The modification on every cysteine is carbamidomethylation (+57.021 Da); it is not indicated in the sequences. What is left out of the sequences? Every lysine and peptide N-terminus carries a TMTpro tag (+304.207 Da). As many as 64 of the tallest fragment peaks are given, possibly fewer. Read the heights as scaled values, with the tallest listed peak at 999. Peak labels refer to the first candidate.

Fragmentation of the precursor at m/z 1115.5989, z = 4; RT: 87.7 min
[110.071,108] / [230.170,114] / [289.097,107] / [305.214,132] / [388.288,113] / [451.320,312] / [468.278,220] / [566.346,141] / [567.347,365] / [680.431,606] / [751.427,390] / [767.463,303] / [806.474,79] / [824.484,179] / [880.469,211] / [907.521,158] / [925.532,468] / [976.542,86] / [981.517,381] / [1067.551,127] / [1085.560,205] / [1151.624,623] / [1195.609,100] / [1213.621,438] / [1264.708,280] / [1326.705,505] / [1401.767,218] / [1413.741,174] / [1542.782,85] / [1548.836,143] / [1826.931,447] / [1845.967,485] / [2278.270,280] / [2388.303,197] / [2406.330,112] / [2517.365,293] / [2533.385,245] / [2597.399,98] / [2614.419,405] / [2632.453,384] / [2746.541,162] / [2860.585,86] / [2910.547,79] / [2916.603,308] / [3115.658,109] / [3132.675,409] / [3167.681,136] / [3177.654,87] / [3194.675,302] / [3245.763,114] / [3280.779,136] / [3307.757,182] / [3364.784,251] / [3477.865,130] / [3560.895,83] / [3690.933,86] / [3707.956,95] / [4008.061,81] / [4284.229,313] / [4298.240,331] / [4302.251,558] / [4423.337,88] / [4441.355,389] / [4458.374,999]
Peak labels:
| m/z | ion |
|---|---|
| 110.071 | immonium H |
| 289.097 | internal CQ |
| 305.214 | whole tag |
| 451.320 | y1 |
| 468.278 | b1 |
| 566.346 | y2 |
| 567.347 | b2 |
| 680.431 | b3 |
| 751.427 | y4 |
| 767.463 | b4 |
| 806.474 | b5-H2O |
| 824.484 | b5 |
| 880.469 | y5 |
| 907.521 | b6-H2O |
| 925.532 | b6 |
| 981.517 | y6 |
| 1067.551 | b7-H2O |
| 1085.560 | b7 |
| 1151.624 | y8 |
| 1195.609 | b8-H2O |
| 1213.621 | b8 |
| 1264.708 | y9 |
| 1326.705 | b9 |
| 1401.767 | y10 |
| 1413.741 | b10 |
| 1542.782 | b11 |
| 1548.836 | y11 |
| 1826.931 | b14 |
| 1845.967 | y14 |
| 2278.270 | y15 |
| 2388.303 | y16-H2O |
| 2406.330 | y16 |
| 2517.365 | y17-NH3 |
| 2597.399 | b18-NH3 |
| 2614.419 | b18 |
| 2746.541 | y19 |
| 2860.585 | y20 |
| 3115.658 | y23-H2O |
| 3177.654 | b23-H2O |
| 3690.933 | b28-H2O |
Possible identities:
  YVISGTCQISEGNLVQQKPAEFHLGLTEGQDK | 99%
Modified residues: only the fixed ones
Molecular formula: C178[13C]21H319N45[15N]6O61S
Calculated monoisotopic mass: 4458.3675 Da
Precursor mass error: -0.2 ppm
Share of listed intensity explained: 63%
Cleavages seen: 26 of 31
From protein: Microtubule-associated protein (Map4, A0A8I5ZRQ1)
Protein's organism: Rattus norvegicus
Precursor neutral mass: 4458.366 Da
Residues the ladder does not order: V15-Q16, P19-E21, G25-L26, G29-Q30

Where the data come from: The sample was taken from Rattus norvegicus. Recorded for this sample: material: hippocampus; time: young adult (8 weeks old at start); tmt mix: ethanol gavage and water gavage rats; fraction: 5. Proteolysis: trypsin. Instrument: Q Exactive HF.